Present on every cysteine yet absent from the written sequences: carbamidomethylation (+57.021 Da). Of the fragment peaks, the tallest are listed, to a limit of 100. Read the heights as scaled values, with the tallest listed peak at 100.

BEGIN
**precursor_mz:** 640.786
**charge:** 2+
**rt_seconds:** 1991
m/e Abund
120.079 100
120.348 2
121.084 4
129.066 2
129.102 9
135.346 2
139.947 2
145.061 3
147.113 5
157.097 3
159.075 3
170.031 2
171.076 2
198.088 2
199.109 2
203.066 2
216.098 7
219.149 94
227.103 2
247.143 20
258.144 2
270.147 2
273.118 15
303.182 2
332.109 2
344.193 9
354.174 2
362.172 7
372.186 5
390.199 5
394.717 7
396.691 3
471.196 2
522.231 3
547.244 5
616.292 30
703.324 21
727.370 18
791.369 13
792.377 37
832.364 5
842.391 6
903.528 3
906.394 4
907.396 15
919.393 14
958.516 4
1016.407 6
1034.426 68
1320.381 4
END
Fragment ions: y1+ at 147.113, y3+ at 390.199, y5+ at 616.292, y6+ at 703.324, y7+ at 832.364, y8+ at 919.393, y9+ at 1034.426, b2+ at 247.143, b3+ at 362.172, y1-H2O+ at 129.102, y2-H2O+ at 258.144, y3-H2O+ at 372.186, y9-H2O+ at 1016.407, a2+ at 219.149, int PE-CO at 199.109, int DS at 203.066, int PE at 227.103, int DSE at 332.109, imm(F) at 120.079, imm(F) isotope at 121.084
Proposed peptides:
#1 FVDSESPENEK (99%)
Bond coverage: 7 of 10
Taxon: Drosophila melanogaster
Precursor neutral mass: 1279.557 Da
Likely also present: SGAGVDPATAM[Oxidation]ER, 2+, precursor 639.29. Ions: b2+ at 145.061, b3+ at 216.098, b4+ at 273.118, y4+ at 522.231, y7+ at 791.369, y8+ at 906.394

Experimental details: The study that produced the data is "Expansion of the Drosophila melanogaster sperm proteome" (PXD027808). Source organism: Drosophila melanogaster. Enzyme: trypsin. For these measurements the instrument was Q Exactive.